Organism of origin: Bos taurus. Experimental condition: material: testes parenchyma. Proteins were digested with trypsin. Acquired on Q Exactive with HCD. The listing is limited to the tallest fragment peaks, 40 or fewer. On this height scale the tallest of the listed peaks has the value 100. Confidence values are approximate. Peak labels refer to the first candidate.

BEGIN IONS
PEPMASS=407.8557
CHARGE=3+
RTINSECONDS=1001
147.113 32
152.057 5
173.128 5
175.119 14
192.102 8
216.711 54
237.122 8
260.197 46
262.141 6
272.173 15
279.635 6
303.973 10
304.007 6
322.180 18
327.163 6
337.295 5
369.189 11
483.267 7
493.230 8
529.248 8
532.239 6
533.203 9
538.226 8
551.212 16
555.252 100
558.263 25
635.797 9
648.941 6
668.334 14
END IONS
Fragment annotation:
147.113: y1 +K
262.141: y2 +D
551.212: y4 +EC[Carbamidomethyl]
532.239: y8++
558.263: b5
279.635: b5++
538.226: b9++
533.203: y4-H2O
Peptide: SARQDLEC[Carbamidomethyl]DK
Estimated probability: 99%
Other contenders: nothing close
Chemical formula: C47H80N16O20S | Monoisotopic mass: 1220.5456 Da | Explained intensity: 23% | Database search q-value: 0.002 | Observed mass: 1220.545 Da | Stretches of unproven order: S1-A2, R3-D5, E7-C8